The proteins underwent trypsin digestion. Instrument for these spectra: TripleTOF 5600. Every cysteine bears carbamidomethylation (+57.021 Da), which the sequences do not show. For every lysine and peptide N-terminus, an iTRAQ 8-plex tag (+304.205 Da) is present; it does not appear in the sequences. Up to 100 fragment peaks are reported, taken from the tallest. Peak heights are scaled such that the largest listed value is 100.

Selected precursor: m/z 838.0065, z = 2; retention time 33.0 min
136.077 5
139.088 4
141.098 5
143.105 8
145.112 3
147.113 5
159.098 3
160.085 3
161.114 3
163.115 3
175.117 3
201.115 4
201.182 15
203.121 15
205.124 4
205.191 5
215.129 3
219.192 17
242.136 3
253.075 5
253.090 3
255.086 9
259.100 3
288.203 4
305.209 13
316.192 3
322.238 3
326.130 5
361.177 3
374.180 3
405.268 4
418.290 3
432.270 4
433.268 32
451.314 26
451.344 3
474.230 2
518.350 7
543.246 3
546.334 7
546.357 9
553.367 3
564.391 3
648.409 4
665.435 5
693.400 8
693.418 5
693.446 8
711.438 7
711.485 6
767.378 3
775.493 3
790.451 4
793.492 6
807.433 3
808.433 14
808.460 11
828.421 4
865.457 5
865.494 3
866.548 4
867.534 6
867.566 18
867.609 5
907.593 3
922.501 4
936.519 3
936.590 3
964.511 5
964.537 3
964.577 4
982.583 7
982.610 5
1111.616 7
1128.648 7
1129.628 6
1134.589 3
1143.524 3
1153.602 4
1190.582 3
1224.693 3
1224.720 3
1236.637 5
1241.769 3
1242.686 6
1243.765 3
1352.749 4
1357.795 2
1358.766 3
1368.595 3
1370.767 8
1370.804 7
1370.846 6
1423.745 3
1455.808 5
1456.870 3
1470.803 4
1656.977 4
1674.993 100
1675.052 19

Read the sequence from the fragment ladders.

Precursor m/z 838.0065 at 2+ works out to 1673.998 Da neutral mass.

Reading from the C-terminal end, the y series starts at water plus a proton (19.018):
y1 451.314: +432.296 = K(+304.21)
y? 867.566: +416.252 = a gap that this step does not resolve
y? 982.583: +115.017 = tentatively D
Difference between MH+ and the last y ion: 692.42 = a gap that this step does not resolve

b-ion ladder, read starting at the N-terminus, from a single proton (1.007):
b1 433.268: +432.261 = Q with the terminal +304.21
b2 546.357: +113.089 = L/I
b3 693.418: +147.061 = F
b4 808.460: +115.042 = tentatively D
b6 964.537: +156.077 = a gap that fits G + V (order open)
b7 1111.616: +147.079 = F
b8 1224.693: +113.077 = L/I
From the last b ion up to MH+ less water: 432.30 = K(+304.21)

These steps get as far as QLF(115.042 Da)(156.077 Da)FLK, leaving the gaps open. L is written for L/I.

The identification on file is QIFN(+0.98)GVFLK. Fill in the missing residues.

N(+0.98) weighs 115.027, for the gap of 115.042.
GV weighs 156.090, for the gap of 156.077.
Whole peptide: calculated 1673.997 Da, measured 1673.998.

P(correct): 0.99
Annotated peaks:
305.209 cleaved tag
433.268 b(1)
451.314 y(1)
546.357 b(2)
665.435 a(3)
693.418 b(3)
790.451 b(4)-H2O
808.460 b(4)
865.457 b(5)
867.566 y(5)
964.537 b(6)
982.583 y(6)
1111.616 b(7)
1224.693 b(8)
1674.993 parent